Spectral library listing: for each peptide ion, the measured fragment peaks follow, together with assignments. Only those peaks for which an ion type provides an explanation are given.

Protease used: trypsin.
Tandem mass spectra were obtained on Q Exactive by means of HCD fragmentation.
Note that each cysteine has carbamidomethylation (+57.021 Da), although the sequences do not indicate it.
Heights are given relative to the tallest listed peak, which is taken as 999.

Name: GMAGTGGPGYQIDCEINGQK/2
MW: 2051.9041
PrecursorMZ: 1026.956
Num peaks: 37
147.112 226 y1
161.074 119 a2
189.069 143 b2
260.106 101 b3
332.192 463 y3
400.164 115 b5-H2O
418.173 136 b5
429.207 124 y4-NH3
446.237 694 y4
457.183 192 b6-H2O
514.207 551 b7-H2O
532.221 100 b7
559.319 243 y5
668.283 154 b9-H2O
674.316 101 PGYQID internal
688.357 188 y6
761.352 885 y13²⁺
789.864 390 y14²⁺
818.377 282 y15²⁺
831.343 400 b10-H2O
848.391 489 y7
868.900 159 y16²⁺
888.409 117 y17-H2O²⁺
897.406 180 y17²⁺
932.929 282 y18²⁺
963.419 999 y8
977.415 115 b11
1072.487 110 b12-H2O
1076.500 799 y9
1090.505 135 b12
1204.562 848 y10
1367.622 278 y11
1424.656 198 y12
1504.687 104 y13-NH3
1521.700 988 y13
1578.721 380 y14
1635.744 572 y15
Reliability: very strong, 99%

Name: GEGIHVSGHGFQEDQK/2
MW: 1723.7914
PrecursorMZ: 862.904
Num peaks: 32
129.102 303 y1-H2O
147.112 101 y1
187.072 97 b2
237.135 141 HV internal
257.160 271 y2-H2O
258.145 427 y2-NH3
275.170 512 y2
390.198 239 y3
466.237 275 a5
494.234 433 b5
519.242 287 y4
565.307 318 a6
593.305 804 b6
647.302 85 y5
680.336 323 b7
684.816 499 y12²⁺
769.867 243 y14²⁺
789.848 222 b15²⁺
851.387 241 y7
853.900 450 p-H2O²⁺
854.394 518 p-NH3²⁺
874.422 97 b9
988.444 138 y8
1045.467 281 y9
1078.506 89 b11
1115.478 100 y10-NH3
1132.502 999 y10
1206.567 98 b12
1231.566 455 y11
1335.595 90 b13
1368.620 84 y12
1450.638 652 b14
Reliability: very strong, 99%

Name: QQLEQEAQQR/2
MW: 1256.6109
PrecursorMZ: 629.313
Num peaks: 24
101.071 95 a1
175.119 204 y1
230.113 80 EQ-CO internal
239.114 110 b2-H2O
240.097 280 b2-NH3
242.149 58 QL internal
243.133 124 LE internal
257.124 161 b2
258.107 40 EQ internal
303.177 104 y2
352.197 35 b3-H2O
353.181 211 b3-NH3
371.187 42 y6-H2O²⁺
431.237 85 y3
482.225 59 b4-NH3
502.272 200 y4
620.307 999 p-H2O²⁺
631.315 234 y5
739.329 34 b6-NH3
742.347 73 y6-NH3
759.372 310 y6
870.405 50 y7-H2O
888.417 271 y7
1001.498 337 y8
Reliability: very strong, 99%

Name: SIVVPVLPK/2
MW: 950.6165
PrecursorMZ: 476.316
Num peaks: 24
70.066 105 imm(P)
72.081 123 imm(V)
84.081 21 imm(K-NH3)
86.097 254 imm(L/I)
129.102 28 y1-H2O
147.113 20 y1
169.133 18 VP-CO internal
171.149 72 VV-CO internal
173.128 999 a2
197.128 72 VP internal
199.144 44 VV internal
201.123 412 b2
213.159 15 IV internal
226.155 26 y2-H2O
244.165 230 y2
277.188 42 y5²⁺
300.191 161 b3
310.212 100 PVL internal
357.249 51 y3
395.264 41 VVPV internal
409.279 67 IVVP internal
553.369 260 y5
652.437 128 y6
751.506 289 y7
Reliability: very strong, 99%